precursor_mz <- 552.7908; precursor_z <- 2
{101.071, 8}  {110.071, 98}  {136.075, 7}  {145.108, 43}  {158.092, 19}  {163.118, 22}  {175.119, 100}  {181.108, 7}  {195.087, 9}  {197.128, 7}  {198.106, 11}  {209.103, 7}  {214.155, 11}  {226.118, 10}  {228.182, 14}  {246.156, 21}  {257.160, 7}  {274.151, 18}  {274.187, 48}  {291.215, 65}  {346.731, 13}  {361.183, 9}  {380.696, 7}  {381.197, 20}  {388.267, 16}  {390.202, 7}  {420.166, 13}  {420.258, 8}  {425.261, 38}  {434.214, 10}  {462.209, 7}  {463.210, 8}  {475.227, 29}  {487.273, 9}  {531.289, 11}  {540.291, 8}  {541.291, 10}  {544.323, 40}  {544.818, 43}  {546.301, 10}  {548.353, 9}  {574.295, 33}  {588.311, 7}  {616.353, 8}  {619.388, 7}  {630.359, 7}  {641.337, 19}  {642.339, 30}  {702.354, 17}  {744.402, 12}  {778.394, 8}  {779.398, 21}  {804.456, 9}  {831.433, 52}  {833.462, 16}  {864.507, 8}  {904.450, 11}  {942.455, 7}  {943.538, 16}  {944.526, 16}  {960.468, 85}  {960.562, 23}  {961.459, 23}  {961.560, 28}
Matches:
1) [iTRAQ4plex]-ESNVQEVR	0.99
Mods: an iTRAQ 4-plex tag on the N-terminus; Formula: C42[13C]3H77N14[15N]O17; Cleavages seen: 7 of 7; Neutral mass: 1103.567 Da; Residues the ladder does not order: none
What each peak is: imm Q at 101.071, tag ion at 145.108, y1-NH3 at 158.092, y1 at 175.119, a1 at 246.156, y2-NH3 at 257.160, b1 at 274.151, y2 at 274.187, b2 at 361.183, b3 at 475.227, y4 at 531.289, a4 at 546.301, b4 at 574.295, y5 at 630.359, b5 at 702.354, y6 at 744.402, y7 at 831.433

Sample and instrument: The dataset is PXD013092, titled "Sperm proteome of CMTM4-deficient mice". The sample analysed here came from Mus musculus. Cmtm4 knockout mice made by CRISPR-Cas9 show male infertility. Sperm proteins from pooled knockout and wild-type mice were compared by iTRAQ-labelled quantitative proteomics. Sample details: material: sperm; itraq mix: Cmtm4 knockout and wild type. Proteins were cut into peptides with trypsin. Analysis was carried out on Q Exactive.